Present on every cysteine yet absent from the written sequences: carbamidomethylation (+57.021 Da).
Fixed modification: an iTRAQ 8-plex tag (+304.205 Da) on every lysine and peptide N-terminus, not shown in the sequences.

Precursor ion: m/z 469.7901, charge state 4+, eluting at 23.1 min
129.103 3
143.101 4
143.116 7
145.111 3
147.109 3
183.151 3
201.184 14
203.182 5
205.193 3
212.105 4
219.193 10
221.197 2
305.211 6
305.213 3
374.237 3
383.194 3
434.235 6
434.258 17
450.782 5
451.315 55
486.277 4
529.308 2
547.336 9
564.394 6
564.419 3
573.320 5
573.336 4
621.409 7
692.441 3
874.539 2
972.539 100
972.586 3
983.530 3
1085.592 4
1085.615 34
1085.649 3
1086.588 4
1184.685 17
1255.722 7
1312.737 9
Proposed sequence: ERPIGDLVAGLK (confidence 0.99)
Chemical formula: C70[13C]14H146N22[15N]2O23; Calculated mass: 1875.1403 Da; Explained intensity: 67%; Bond coverage: 7 of 11; Order not fixed by the main ion series: R2-D6
Fragment ions: 305.211 tag ion, 434.258 b1, 451.315 y1, 564.394 y2, 573.336 b2-NH3, 621.409 y3, 972.539 b6, 1085.615 b7, 1184.685 b8, 1255.722 b9, 1312.737 b10

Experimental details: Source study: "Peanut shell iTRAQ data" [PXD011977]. Sample organism: Arachis hypogaea. The sample: run type: fraction series; material: shell; extract: high-pH reversed-phase peptide fraction; itraq channels: mixed treatment conditions. Proteins were digested with trypsin. Spectrometer: TripleTOF 5600.